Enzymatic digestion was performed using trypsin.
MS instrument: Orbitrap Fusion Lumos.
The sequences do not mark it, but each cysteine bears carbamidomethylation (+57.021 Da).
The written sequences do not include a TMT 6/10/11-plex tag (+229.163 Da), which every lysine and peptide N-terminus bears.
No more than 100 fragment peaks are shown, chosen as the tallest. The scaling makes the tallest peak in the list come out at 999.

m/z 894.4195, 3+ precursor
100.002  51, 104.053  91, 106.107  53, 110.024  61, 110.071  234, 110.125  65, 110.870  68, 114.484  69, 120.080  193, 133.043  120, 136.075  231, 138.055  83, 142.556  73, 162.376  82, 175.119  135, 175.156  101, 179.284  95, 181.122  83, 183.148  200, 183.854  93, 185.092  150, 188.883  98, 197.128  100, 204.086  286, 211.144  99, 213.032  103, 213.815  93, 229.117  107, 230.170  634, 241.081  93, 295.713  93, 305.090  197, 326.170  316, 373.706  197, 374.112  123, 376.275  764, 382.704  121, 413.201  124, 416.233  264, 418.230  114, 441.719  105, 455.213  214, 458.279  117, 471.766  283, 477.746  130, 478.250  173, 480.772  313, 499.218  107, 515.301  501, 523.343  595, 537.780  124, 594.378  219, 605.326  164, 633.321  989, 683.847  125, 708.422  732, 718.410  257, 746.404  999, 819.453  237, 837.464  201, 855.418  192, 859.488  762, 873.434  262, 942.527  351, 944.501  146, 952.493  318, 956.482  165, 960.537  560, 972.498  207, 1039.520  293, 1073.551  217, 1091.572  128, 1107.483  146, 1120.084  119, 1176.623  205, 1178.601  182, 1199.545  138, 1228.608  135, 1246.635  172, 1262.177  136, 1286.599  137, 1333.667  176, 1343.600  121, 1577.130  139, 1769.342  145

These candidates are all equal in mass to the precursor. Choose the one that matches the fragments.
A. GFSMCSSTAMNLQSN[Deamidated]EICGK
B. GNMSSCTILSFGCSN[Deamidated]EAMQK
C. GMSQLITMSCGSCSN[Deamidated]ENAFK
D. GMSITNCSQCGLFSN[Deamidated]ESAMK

C, that is, GMSQLITMSCGSCSN[Deamidated]ENAFK. Matched b and y fragment ions: 2 for A, 2 for B, 16 for C and 2 for D.

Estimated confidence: 99%
Assignments: b5 at 746.40 | b4 at 633.32 | y1 at 376.28 | b6 at 859.49 | y4 at 708.42 | intact tag at 230.17 | y2 at 523.34 | b7 at 960.54 | b7-H2O at 942.53 | y6 at 952.49 | y7 at 1039.52 | a5 at 718.41 | y5-H2O at 819.45 | y3 at 594.38 | y5 at 837.46 | internal SCG at 305.09 | immonium F at 120.08 | b9 at 1178.60 | a4 at 605.33 | y8 at 1199.55 | b8 at 1091.57 | y10 at 1343.60 | immonium C(cam) at 133.04 | b2 at 418.23 | immonium M at 104.05